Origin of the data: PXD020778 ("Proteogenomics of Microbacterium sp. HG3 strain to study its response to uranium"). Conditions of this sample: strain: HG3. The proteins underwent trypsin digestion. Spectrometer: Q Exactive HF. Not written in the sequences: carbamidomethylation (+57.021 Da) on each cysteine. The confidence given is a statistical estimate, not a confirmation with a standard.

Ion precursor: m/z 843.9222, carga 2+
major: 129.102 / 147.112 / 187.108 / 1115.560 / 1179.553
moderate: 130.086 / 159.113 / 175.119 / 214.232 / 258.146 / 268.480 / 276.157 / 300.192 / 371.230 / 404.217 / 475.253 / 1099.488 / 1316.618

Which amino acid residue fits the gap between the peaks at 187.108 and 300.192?
For a gap of 113.084, the match is leucine or isoleucine (L/I), with residue mass 113.084.

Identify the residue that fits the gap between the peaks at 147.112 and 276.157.
The spacing comes out at 129.045. That corresponds to glutamate (E), residue mass 129.043.

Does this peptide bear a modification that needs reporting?
Yes, the peptide is modified: oxidation on M7.

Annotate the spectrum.
y1 at 147.112, y2 at 276.157, y4 at 404.217, y5 at 475.253, y11 at 1179.553, y12 at 1316.618, b2 at 187.108, b3 at 300.192, b4 at 371.230, y1-18 at 129.102, y1-17 at 130.086, y2-18 at 258.146, y11-64 at 1115.560, a2 at 159.113

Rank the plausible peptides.
SVIAHTM[Oxidation]DDLLAGAEK (confident)

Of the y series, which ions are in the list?
y1, y2, y4, y5, y11 and y12.